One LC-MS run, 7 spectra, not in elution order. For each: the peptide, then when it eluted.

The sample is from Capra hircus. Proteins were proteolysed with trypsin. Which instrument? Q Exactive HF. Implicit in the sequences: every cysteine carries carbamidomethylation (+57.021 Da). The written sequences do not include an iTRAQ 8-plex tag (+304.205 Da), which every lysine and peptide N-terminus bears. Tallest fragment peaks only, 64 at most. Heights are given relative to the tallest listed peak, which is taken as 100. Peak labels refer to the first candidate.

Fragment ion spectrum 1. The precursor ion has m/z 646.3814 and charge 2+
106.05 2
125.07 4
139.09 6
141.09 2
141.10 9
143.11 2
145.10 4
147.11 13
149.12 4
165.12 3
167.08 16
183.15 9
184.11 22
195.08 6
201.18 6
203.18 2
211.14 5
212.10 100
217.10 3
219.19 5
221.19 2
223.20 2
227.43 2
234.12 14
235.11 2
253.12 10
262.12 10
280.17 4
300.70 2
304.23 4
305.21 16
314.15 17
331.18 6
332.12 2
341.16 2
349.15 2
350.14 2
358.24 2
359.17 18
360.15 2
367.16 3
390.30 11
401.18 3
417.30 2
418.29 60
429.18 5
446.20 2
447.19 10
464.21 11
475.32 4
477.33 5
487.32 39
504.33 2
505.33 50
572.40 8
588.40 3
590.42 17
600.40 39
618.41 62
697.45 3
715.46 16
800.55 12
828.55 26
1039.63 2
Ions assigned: 106.05 y1, 183.15 internal LP-CO, 184.11 internal PN-CO, 211.14 internal LP, 212.10 internal PN, 234.12 internal NF-CO, 235.11 y2-H2O, 253.12 y2, 262.12 internal NF, 305.21 tag ion, 349.15 y3-H2O, 350.14 y3-NH3, 359.17 internal PNF, 367.16 y3, 390.30 a1, 418.29 b1, 446.20 y4-H2O, 447.19 y4-NH3, 464.21 y4, 477.33 a2, 487.32 b2-H2O, 505.33 b2, 590.42 a3, 600.40 b3-H2O, 618.41 b3, 697.45 b4-H2O, 715.46 b4, 800.55 a5, 828.55 b5, 1039.63 b7
Candidate peptides: {"ISLPLPNFS": 0.99}
RT (min): 58.4

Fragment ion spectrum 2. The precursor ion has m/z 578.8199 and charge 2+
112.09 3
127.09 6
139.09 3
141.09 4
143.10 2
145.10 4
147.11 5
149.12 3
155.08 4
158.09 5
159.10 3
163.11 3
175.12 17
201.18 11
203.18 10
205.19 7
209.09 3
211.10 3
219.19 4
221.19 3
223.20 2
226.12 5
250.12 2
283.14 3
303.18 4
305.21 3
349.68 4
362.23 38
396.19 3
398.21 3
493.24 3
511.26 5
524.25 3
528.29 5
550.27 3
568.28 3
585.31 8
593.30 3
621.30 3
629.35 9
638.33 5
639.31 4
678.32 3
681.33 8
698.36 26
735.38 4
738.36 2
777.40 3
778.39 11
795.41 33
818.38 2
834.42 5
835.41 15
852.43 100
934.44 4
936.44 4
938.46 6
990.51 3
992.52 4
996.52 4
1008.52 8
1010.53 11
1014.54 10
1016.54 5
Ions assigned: 112.09 imm. R-NH3, 158.09 y1-NH3, 175.12 y1, 283.14 internal GPQ, 303.18 y3, 349.68 y7++, 362.23 b1, 396.19 internal P[Oxidation]GPQ, 398.21 y8++, 493.24 internal PP[Oxidation]GPQ, 511.26 y5-NH3, 524.25 internal P[Oxidation]GPQGA, 528.29 y5, 550.27 internal PP[Oxidation]GPQG, 568.28 y6-NH3, 585.31 y6, 629.35 b4, 681.33 y7-NH3, 698.36 y7, 778.39 y8-NH3, 795.41 y8
Candidate peptides: {"GPP[Oxidation]GPQGAR": 0.90}
RT (min): 17.6

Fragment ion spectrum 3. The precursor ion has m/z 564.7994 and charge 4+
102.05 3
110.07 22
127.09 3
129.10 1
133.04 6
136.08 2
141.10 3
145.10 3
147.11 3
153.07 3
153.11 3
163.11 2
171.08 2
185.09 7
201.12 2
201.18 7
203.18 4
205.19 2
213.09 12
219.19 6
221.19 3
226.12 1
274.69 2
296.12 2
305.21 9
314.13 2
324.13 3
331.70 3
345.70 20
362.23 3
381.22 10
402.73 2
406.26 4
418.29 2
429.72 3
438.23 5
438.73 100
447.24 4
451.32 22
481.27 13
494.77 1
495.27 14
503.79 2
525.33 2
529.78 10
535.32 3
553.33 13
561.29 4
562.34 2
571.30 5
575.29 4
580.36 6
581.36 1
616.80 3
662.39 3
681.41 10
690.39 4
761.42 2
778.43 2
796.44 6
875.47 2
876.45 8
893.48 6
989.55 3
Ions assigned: 102.05 imm. E, 110.07 imm. H, 133.04 imm. C(cam), 185.09 internal PD-CO, 213.09 internal PD, 296.12 internal PDT-H2O, 305.21 tag ion, 314.13 internal PDT, 324.13 internal HAD, 345.70 b3++, 381.22 b4++, 406.26 b1, 429.72 b5-H2O++, 438.73 b5++, 447.24 y5++, 451.32 y1, 495.27 b6++, 503.79 y6++, 525.33 a2, 535.32 b2-H2O, 553.33 b2, 562.34 y2-H2O, 575.29 b7++, 580.36 y2, 616.80 b8-H2O++, 662.39 a3, 681.41 y3, 690.39 b3, 761.42 b4, 778.43 y4-H2O, 796.44 y4, 875.47 y5-H2O, 876.45 b5, 893.48 y5, 989.55 b6
Candidate peptides: {"TFHADICTLPDTEK": 0.99}
RT (min): 37.2

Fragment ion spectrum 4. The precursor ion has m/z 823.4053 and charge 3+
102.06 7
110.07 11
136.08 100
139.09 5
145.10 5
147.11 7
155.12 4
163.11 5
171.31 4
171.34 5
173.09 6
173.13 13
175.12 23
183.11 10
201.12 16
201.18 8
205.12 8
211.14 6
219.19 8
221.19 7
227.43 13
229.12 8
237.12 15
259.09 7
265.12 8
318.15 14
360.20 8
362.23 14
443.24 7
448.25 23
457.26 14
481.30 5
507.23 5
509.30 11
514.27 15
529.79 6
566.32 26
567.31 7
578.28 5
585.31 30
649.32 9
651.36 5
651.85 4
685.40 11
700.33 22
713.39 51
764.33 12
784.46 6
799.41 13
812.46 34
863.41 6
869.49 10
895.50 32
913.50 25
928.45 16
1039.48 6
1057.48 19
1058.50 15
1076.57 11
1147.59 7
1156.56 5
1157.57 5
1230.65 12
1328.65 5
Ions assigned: 102.06 imm. E, 136.08 imm. Y, 173.09 internal AT, 173.13 internal VT-CO, 175.12 y1, 183.11 internal VT-H2O, 201.12 internal VT, 237.12 internal TY-CO, 259.09 internal EE, 265.12 internal TY, 360.20 y3, 362.23 b1, 443.24 y4-CH4SO, 481.30 a2, 507.23 y4, 509.30 b2, 514.27 y5-CH4SO, 566.32 b3, 578.28 y5, 585.31 y6-CH4SO, 649.32 y6, 685.40 a4, 700.33 y7-CH4SO, 713.39 b4, 764.33 y7, 784.46 a5, 799.41 y8-CH4SO, 812.46 b5, 863.41 y8, 895.50 b6-H2O, 913.50 b6, 928.45 y9-CH4SO, 1076.57 b7, 1147.59 b8, 1156.56 y11-CH4SO, 1157.57 y11-CH4SO M+1, 1230.65 b9-H2O, 1328.65 y13-CH4SO
Candidate peptides: {"GFGFVTYATVEEVDAAM[Oxidation]NAR": 0.99}
RT (min): 56.6

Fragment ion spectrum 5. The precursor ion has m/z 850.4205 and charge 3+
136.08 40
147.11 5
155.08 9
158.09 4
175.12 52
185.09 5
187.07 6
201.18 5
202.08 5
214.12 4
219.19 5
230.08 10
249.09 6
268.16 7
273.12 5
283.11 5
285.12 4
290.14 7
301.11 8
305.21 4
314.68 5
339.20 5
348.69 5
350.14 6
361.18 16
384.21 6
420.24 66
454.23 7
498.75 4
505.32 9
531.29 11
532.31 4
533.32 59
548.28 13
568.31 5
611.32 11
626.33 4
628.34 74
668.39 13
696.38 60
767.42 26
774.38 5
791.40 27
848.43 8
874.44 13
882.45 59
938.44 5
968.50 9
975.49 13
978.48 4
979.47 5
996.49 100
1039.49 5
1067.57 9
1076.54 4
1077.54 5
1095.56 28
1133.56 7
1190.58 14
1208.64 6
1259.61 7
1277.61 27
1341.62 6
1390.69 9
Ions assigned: 136.08 imm. Y, 155.08 internal PG, 158.09 y1-NH3, 175.12 y1, 187.07 internal AN[Deamidated], 202.08 internal SGG, 214.12 internal NV, 230.08 internal N[Deamidated]N, 249.09 internal TM[Oxidation], 268.16 internal PGI, 273.12 y2-NH3, 290.14 y2, 301.11 internal AN[Deamidated]N, 314.68 y6++, 339.20 internal PGIA, 350.14 internal YAN[Deamidated], 361.18 y3, 420.24 b1, 454.23 internal PGIAD, 505.32 a2, 531.29 y5, 533.32 b2, 611.32 y6-NH3, 628.34 y6, 668.39 a3, 696.38 b3, 767.42 b4, 774.38 y7-NH3, 791.40 y7, 874.44 y8-CH4SO, 882.45 b5, 938.44 y8, 968.50 a6, 975.49 y9-CH4SO, 978.48 b6-H2O, 979.47 b6-NH3, 996.49 b6, 1039.49 y9, 1067.57 a7, 1076.54 y10-CH4SO, 1077.54 b7-H2O, 1095.56 b7, 1133.56 y11-CH4SO, 1190.58 y12-CH4SO, 1208.64 b8, 1277.61 y13-CH4SO, 1341.62 y13, 1390.69 y14-CH4SO
Candidate peptides: {"DLYAN[Deamidated]NVLSGGTTM[Oxidation]YPGIADR": 0.98}
RT (min): 47.1

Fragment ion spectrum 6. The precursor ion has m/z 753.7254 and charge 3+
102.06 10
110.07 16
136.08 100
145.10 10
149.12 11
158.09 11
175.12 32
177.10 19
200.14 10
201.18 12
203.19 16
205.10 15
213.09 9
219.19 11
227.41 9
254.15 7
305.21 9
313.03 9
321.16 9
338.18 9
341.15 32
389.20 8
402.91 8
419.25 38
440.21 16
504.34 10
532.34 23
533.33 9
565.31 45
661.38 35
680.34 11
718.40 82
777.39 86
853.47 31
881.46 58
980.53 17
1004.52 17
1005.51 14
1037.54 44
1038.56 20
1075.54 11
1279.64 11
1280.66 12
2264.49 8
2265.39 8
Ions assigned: 102.06 imm. E, 136.08 imm. Y, 158.09 y1-NH3, 175.12 y1, 177.10 internal GF-CO, 205.10 internal GF, 213.09 internal PN[Deamidated], 321.16 y2-NH3, 338.18 y2, 341.15 internal PN[Deamidated]Q, 389.20 y6++, 419.25 b1, 440.21 internal NLPN[Deamidated], 504.34 a2, 532.34 b2, 565.31 y4, 661.38 b3, 680.34 y5, 718.40 b4, 777.39 y6, 853.47 a5, 881.46 b5, 980.53 b6, 1004.52 y8, 1037.54 b7, 1075.54 y9, 1279.64 y11
Candidate peptides: {"NLEGYVGFANLPN[Deamidated]QVYR": 0.99}
RT (min): 52.6

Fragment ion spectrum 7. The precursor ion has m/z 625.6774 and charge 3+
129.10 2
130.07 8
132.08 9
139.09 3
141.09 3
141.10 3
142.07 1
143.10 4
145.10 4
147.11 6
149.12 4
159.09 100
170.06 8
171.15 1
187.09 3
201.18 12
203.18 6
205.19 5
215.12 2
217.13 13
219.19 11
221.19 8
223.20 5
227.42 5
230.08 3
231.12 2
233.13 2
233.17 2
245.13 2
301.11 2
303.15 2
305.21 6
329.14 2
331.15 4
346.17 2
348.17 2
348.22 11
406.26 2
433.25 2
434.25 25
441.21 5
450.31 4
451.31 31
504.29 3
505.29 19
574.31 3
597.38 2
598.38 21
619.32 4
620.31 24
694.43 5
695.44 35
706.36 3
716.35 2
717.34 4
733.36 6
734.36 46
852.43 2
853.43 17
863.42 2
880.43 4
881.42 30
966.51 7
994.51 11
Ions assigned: 159.09 imm. W, 217.13 internal PF-CO, 245.13 internal PF, 301.11 internal AN[Deamidated]N, 305.21 tag ion, 348.22 y3++, 406.26 a1, 434.25 b1, 451.31 y1, 505.29 b2, 598.38 y2, 620.31 b3, 695.44 y3, 706.36 a4, 716.35 b4-H2O, 717.34 b4-NH3, 734.36 b4, 853.43 a5, 863.42 b5-H2O, 881.42 b5, 966.51 a6, 994.51 b6
Candidate peptides: {"EAN[Deamidated]NFLWPFK": 0.95}
RT (min): 55.3